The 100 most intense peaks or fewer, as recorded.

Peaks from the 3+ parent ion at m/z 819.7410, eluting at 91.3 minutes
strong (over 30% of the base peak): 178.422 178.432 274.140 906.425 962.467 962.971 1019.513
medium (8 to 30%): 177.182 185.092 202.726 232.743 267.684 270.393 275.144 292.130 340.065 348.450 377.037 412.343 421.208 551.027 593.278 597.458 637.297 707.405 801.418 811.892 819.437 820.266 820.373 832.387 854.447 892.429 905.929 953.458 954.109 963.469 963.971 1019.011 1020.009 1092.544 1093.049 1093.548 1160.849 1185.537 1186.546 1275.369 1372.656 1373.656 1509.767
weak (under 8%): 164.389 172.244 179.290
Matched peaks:
274.14  y3
421.21  y4
637.30  b12²⁺
1372.66  b13
832.39  b16²⁺
905.93  b17²⁺
962.47  b18²⁺
1019.01  b19²⁺
1092.54  b20²⁺
953.46  b18-H2O²⁺
185.09  int PS
292.13  int YQ
275.14  y3 M+1
906.43  b17²⁺ M+1
962.97  b18²⁺ M+1
963.47  b18²⁺ M+2
963.97  b18²⁺ M+3
1019.51  b19²⁺ M+1
1020.01  b19²⁺ M+2
1093.05  b20²⁺ M+1
1093.55  b20²⁺ M+2
1373.66  b13 M+1
Match: KGHIYQGSEADSVFSGFLIFPSA
Posterior probability: 0.90
Modified residues: none; Monoisotopic mass: 2456.2012 Da; Error: -0.0 ppm; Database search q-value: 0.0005; Source protein: Complement C1q subcomponent subunit A (C1QA, P02745); Location: 223-245; Taxon: Homo sapiens; Residues the ladder does not order: K1-S12, F14-G16, P21-A23

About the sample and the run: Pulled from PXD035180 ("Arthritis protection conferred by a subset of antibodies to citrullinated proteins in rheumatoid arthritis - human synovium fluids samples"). Sampled organism(s): Homo sapiens. The sample: material: synovial fluid, immunoprecipitated; clinical group: rheumatoid arthritis. Proteins were digested with trypsin. The measurements used Orbitrap Fusion Lumos as the mass spectrometer and HCD for fragmentation.